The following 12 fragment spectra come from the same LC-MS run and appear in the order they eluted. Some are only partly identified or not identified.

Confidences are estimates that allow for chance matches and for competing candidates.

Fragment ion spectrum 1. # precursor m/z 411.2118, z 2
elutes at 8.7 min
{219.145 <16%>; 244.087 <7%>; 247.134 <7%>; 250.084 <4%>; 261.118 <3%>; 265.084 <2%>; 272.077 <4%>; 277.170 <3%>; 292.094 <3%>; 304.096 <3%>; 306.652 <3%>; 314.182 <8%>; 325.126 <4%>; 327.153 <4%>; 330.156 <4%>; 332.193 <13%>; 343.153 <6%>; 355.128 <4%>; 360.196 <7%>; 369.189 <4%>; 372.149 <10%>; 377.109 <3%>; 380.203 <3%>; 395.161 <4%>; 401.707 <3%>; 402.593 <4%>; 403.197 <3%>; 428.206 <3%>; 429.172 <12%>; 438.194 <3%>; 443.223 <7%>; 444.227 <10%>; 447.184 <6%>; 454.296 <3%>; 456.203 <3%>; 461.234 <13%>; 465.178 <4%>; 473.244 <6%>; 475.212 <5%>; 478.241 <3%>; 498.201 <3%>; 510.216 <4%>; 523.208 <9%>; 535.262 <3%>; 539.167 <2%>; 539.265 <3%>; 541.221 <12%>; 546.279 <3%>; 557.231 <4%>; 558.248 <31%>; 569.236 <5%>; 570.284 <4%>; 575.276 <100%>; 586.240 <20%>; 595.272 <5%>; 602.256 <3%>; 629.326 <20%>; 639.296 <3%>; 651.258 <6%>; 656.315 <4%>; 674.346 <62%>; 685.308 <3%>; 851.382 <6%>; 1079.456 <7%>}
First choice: FVNEQGK, 98%
Theoretical neutral mass: 820.4079 Da | From protein: Small ribosomal subunit protein bS18 (rpsR, A5FE76)
Ion assignments: 219.145 a2 | 314.182 y3-H2O | 332.193 y3 | 372.149 internal-NEQ | 429.172 internal-NEQG | 443.223 y4-H2O | 461.234 y4 | 558.248 y5-NH3 | 575.276 y5 | 674.346 y6

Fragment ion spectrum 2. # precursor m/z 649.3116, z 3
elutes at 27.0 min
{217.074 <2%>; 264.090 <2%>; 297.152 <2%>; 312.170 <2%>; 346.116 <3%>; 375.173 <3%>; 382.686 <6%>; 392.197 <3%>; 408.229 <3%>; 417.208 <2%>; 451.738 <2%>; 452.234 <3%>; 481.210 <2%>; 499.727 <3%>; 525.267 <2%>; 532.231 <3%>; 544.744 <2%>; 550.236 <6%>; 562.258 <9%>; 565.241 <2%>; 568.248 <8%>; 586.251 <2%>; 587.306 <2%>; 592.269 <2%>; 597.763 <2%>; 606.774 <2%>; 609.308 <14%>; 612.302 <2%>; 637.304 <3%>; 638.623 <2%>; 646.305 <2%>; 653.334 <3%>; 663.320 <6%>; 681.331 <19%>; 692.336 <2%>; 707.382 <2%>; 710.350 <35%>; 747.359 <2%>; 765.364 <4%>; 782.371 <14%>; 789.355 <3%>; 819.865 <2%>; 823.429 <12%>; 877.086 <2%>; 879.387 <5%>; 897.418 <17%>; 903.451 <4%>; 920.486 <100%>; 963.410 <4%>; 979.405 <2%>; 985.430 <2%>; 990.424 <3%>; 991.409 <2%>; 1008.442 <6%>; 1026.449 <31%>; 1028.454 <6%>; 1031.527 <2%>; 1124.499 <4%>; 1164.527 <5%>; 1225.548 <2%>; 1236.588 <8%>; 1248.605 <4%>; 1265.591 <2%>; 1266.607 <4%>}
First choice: NHQTSITDEPLTSNNFK, 98%
Theoretical neutral mass: 1944.9177 Da
Ion assignments: 382.686 b7-H2O^2 | 408.229 y3 | 451.738 y8-H2O^2 | 452.234 y8-NH3^2 | 481.210 b4 | 525.267 y9^2 | 550.236 b5-H2O | 562.258 b10^2 | 568.248 b5 | 592.269 y5-NH3 | 609.308 y5 | 653.334 a6 | 663.320 b6-H2O | 681.331 b6 | 692.336 y6-H2O | 710.350 y6 | 765.364 b7-NH3 | 782.371 b7 | 823.429 y7 | 879.387 b8-H2O | 897.418 b8 | 903.451 y8-NH3 | 920.486 y8 | 1008.442 b9-H2O | 1026.449 b9 | 1031.527 y9-H2O | 1236.588 b11 | 1265.591 y11

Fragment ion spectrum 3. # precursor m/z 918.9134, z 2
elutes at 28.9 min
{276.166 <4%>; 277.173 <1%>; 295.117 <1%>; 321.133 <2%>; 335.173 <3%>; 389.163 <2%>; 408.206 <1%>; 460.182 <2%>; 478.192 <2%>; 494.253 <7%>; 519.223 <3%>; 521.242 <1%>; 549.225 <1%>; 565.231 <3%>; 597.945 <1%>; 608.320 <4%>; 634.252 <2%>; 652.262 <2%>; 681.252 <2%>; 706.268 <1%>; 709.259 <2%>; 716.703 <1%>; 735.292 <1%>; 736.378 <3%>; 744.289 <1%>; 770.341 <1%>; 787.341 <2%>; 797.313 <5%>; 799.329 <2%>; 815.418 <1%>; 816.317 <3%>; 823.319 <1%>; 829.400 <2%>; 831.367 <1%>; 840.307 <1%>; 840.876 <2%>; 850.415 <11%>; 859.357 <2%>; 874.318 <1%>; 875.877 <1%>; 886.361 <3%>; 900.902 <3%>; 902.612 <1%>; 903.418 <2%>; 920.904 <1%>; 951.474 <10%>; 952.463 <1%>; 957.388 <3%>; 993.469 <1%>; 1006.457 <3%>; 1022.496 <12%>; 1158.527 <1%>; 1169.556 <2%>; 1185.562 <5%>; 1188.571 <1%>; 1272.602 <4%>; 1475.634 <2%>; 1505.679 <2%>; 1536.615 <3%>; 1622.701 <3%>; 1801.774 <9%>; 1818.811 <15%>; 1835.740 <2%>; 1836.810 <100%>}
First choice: ASGFDSSYATNQNAFTR, 99%
Theoretical neutral mass: 1835.8075 Da | From protein: Outer membrane protein-like protein (Fjoh_4284, A5FBY3)
Ion assignments: 276.166 y2 | 460.182 b5-H2O | 478.192 b5 | 565.231 b6 | 608.320 y5 | 634.252 b7-H2O | 652.262 b7 | 736.378 y6 | 797.313 b8-H2O | 831.367 y15-NH3^2 | 850.415 y7 | 886.361 b9 | 951.474 y8 | 1022.496 y9 | 1185.562 y10 | 1272.602 y11 | 1836.810 precursor

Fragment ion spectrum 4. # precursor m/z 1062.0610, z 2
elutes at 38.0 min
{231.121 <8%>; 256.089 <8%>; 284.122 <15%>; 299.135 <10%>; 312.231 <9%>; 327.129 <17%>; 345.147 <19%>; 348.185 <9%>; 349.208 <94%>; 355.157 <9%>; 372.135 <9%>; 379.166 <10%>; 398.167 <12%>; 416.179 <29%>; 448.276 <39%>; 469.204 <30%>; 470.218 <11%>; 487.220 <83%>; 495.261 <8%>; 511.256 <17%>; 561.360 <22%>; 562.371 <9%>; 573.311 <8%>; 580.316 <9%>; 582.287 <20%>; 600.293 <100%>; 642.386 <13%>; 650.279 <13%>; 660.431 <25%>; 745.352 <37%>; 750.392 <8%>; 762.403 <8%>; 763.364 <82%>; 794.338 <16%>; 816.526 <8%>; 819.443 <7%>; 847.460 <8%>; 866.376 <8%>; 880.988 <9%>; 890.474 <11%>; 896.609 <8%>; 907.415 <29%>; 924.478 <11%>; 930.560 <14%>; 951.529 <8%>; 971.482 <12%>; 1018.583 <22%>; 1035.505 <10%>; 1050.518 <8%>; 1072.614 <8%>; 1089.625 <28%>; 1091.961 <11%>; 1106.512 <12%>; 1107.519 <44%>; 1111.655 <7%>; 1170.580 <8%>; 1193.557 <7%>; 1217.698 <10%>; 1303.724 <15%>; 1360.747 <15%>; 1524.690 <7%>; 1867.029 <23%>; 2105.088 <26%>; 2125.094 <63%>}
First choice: DAASAAIYGSQASNGVVLVTTK, 99%
Theoretical neutral mass: 2122.0906 Da
Ion assignments: 312.231 internal-VVL | 327.129 b4-H2O | 345.147 b4 | 349.208 y3 | 398.167 b5-H2O | 416.179 b5 | 448.276 y4 | 469.204 b6-H2O | 487.220 b6 | 561.360 y5 | 582.287 b7-H2O | 600.293 b7 | 660.431 y6 | 745.352 b8-H2O | 762.403 y15^2 | 763.364 b8 | 816.526 y8 | 880.988 y18-H2O^2 | 907.415 b10 | 930.560 y9 | 1106.512 b12 | 1193.557 b13 | 1303.724 y13 | 1360.747 y14

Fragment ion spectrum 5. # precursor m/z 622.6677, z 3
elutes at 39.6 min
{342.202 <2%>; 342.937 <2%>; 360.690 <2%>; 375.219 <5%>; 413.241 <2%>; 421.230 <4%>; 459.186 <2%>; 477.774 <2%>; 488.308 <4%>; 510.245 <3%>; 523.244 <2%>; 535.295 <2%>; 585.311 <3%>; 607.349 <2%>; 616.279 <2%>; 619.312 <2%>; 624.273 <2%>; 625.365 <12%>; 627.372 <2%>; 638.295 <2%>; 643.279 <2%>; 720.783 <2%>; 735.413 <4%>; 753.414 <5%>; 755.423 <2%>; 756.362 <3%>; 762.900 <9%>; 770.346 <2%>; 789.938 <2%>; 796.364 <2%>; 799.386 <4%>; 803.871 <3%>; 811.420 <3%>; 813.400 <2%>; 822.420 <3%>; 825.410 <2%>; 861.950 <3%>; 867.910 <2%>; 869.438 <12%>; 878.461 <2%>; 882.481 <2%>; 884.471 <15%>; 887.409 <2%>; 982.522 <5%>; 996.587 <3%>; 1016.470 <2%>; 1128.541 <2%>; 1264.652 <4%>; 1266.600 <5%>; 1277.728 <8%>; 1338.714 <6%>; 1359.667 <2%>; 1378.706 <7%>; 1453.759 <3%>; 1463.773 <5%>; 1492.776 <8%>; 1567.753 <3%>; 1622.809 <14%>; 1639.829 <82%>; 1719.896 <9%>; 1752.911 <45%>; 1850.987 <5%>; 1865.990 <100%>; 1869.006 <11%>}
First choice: IIDADRNALMQHLLDK, 50%; alternatively ILDADRNALMQHLLDK, 50%
Ion assignments, assuming the first: 342.202 b3 | 375.219 y3 | 413.241 b4 | 488.308 y4 | 607.349 y5-H2O | 625.365 y5 | 735.413 y6-H2O | 753.414 y6 | 762.900 y13^2 | 811.420 y14-H2O^2 | 869.438 b8 | 884.471 y7 | 982.522 b9 | 1338.714 y11 | 1378.706 b12 | 1453.759 y12 | 1622.809 y14-NH3 | 1639.829 y14 | 1719.896 b15 | 1752.911 y15 | 1865.990 precursor

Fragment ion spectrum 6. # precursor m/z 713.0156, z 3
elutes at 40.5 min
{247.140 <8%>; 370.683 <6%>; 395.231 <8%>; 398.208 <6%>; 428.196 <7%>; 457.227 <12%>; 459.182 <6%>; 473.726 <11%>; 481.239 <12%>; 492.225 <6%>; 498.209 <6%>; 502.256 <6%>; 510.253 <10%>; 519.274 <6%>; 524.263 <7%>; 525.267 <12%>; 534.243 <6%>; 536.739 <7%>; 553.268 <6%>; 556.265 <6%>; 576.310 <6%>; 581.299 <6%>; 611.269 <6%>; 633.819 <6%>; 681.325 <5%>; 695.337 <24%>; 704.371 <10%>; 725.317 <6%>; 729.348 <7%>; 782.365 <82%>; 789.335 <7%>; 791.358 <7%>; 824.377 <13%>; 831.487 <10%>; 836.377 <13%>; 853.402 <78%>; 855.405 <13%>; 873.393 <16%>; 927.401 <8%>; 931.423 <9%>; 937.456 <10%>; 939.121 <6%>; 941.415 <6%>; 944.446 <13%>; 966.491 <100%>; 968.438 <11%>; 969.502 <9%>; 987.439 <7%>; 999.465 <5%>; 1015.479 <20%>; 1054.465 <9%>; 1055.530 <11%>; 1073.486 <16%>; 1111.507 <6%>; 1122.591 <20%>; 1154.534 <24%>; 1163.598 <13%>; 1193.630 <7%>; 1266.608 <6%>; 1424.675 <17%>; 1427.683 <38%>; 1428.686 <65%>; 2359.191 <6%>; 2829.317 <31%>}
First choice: QAAIDATSDAAGVLASNADTFK, 90%
Theoretical neutral mass: 2136.0335 Da | From protein: Starch-binding associating with outer membrane (SAMN05444388_11435, A0A1M5UL23)
Ion assignments: 395.231 y3 | 481.239 b5-H2O | 510.253 y4 | 553.268 b6-NH3 | 581.299 y5 | 681.325 y14-H2O^2 | 695.337 y6 | 782.365 y7 | 836.377 y8-NH3 | 853.402 y8 | 873.393 b9 | 927.401 b10-NH3 | 944.446 b10 | 966.491 y9 | 1015.479 b11 | 1054.465 b12-H2O | 1122.591 y11 | 1154.534 b13-NH3 | 1193.630 y12 | 1266.608 b14-H2O | 1424.675 b16-H2O

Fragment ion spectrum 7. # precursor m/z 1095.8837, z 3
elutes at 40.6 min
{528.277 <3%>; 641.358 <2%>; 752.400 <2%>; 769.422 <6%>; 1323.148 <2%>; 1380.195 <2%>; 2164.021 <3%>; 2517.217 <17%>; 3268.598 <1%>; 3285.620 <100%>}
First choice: SANGVVLQPNAAPGDIIYVNTNGDDKIDATDK, 60%
Ion assignments: 528.277 b6 | 641.358 b7 | 752.400 b8-NH3 | 769.422 b8 | 1323.148 y25^2 | 2164.021 y20 | 2517.217 y24 | 3285.620 precursor

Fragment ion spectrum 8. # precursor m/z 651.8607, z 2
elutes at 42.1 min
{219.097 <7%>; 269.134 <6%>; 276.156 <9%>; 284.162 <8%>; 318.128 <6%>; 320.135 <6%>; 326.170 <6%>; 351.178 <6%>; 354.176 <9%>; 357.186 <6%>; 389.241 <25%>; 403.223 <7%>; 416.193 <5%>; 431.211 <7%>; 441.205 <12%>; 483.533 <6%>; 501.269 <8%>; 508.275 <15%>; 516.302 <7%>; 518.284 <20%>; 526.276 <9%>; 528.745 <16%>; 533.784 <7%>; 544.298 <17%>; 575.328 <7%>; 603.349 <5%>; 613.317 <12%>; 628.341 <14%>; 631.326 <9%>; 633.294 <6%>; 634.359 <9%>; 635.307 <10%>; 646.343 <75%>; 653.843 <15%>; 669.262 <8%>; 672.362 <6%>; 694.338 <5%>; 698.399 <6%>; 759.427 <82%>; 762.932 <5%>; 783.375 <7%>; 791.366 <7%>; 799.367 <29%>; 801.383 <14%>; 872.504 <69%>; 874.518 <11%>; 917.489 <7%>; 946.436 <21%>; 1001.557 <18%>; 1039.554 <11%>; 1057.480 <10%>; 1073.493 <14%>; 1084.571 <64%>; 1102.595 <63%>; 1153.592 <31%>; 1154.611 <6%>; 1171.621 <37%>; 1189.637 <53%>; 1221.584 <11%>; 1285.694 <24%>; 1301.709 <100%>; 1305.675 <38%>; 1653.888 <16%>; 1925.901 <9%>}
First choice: ISTELLQELEK, 99%
Theoretical neutral mass: 1301.7078 Da | From protein: DNA polymerase III subunit alpha (SAMN05444388_101635, A0A1M5GZU7)
Ion assignments: 276.156 y2 | 284.162 b3-H2O | 318.128 internal-STE | 389.241 y3 | 403.223 a4 | 431.211 b4 | 516.302 a5 | 518.284 y4 | 544.298 b5 | 646.343 y5 | 759.427 y6 | 872.504 y7 | 1001.557 y8 | 1102.595 y9 | 1171.621 y10-H2O | 1189.637 y10

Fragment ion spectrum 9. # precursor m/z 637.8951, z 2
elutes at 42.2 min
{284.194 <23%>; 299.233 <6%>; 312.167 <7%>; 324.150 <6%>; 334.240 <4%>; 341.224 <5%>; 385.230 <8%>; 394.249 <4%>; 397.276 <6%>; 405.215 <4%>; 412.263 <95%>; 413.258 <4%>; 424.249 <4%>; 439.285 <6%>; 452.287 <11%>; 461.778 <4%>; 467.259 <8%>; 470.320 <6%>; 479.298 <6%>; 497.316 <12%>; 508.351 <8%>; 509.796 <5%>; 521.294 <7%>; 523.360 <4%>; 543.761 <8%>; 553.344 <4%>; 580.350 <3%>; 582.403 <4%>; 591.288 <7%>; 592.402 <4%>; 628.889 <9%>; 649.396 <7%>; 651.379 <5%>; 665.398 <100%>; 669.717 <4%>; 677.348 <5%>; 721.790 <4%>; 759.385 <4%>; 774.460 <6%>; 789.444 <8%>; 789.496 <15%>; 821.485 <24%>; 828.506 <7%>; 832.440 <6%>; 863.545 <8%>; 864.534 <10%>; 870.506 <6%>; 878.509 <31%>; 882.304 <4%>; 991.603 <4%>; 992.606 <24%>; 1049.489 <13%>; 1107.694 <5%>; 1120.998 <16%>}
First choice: GILLGGVPGVPPAK, 90%
Theoretical neutral mass: 1273.7758 Da
Ion assignments: 284.194 b3 | 397.276 b4 | 412.263 y4 | 628.889 precursor-H2O^2 | 665.398 y7 | 821.485 y9 | 863.545 b10 | 878.509 y10 | 991.603 y11

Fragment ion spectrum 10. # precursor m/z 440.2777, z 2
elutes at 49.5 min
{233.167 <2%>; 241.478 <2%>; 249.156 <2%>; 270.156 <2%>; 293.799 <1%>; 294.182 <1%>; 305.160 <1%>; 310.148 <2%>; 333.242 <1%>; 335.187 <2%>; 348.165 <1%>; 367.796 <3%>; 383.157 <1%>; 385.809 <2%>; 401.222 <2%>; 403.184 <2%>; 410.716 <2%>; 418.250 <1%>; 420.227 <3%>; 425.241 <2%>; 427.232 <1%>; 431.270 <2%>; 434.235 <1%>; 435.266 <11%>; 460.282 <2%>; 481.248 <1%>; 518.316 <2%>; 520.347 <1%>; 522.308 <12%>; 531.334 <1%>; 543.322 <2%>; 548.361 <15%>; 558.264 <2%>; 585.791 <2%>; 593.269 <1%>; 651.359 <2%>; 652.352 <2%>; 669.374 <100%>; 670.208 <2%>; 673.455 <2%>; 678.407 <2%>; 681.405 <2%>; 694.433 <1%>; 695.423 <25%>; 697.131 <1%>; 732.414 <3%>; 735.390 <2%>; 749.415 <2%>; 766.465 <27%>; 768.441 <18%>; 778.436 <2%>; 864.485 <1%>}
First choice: IAFLFIR, 95%
Theoretical neutral mass: 878.5378 Da
Ion assignments: 418.250 y3-NH3 | 431.270 precursor-H2O^2 | 435.266 y3 | 531.334 y4-NH3 | 548.361 y4 | 678.407 y5-NH3 | 695.423 y5 | 766.465 y6

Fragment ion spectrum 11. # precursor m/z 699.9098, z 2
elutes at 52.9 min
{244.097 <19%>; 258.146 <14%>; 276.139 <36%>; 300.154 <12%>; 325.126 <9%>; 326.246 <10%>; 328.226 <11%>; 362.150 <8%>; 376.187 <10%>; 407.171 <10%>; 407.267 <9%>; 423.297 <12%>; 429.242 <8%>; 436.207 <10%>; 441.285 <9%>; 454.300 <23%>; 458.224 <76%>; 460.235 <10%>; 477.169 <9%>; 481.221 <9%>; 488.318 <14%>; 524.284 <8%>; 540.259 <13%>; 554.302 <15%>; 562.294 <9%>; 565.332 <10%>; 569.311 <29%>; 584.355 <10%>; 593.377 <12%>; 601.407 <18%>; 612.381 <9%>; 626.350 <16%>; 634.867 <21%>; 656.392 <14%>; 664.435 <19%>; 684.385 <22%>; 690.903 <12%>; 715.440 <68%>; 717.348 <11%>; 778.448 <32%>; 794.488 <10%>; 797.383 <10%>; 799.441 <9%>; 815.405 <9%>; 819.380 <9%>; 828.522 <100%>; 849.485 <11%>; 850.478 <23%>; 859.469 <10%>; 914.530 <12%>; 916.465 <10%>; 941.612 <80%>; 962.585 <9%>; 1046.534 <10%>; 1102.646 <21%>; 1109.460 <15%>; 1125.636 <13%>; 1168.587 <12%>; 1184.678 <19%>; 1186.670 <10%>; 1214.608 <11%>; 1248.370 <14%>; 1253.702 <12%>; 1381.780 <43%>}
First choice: LTNEILNLLVEK, 90%
Theoretical neutral mass: 1397.8130 Da
Ion assignments: 258.146 y2-H2O | 326.246 internal-LLV | 454.300 internal-ILNL | 458.224 b4 | 584.355 y5-NH3 | 634.867 y11-NH3^2 | 684.385 b6 | 690.903 precursor-H2O^2 | 715.440 y6 | 828.522 y7 | 941.612 y8 | 1184.678 y10

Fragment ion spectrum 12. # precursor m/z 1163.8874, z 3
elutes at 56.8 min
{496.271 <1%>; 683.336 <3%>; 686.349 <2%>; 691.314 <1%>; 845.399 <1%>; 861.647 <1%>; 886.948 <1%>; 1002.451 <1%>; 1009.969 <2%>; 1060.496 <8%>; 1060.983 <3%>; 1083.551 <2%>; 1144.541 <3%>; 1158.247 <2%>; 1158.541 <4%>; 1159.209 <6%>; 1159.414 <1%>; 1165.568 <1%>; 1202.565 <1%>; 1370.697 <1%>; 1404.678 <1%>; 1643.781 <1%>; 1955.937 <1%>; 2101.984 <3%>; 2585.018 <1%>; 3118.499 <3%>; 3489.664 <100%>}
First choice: NEKPVDPQAYWTNVFDNTPAPFIYDASYVK, 90%
Theoretical neutral mass: 3488.6565 Da | From protein: TonB-linked outer membrane protein, SusC/RagA family (SAMN05444388_10231, A0A1M5IDF3)
Ion assignments: 496.271 y4 | 683.336 b6 | 845.399 y7 | 1009.969 b17^2 | 1060.496 b18^2 | 1144.541 b20^2 | 1165.568 y20-H2O^2 | 1370.697 y12 | 1404.678 b24^2 | 2101.984 b18-H2O | 3118.499 y27 | 3489.664 precursor

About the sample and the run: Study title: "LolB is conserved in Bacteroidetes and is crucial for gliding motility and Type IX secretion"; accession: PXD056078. The biological material was derived from Flavobacterium johnsoniae. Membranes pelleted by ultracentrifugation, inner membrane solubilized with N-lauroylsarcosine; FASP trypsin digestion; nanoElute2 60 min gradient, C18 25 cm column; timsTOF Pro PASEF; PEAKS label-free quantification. enzyme=trypsin. Data acquired on timsTOF Pro.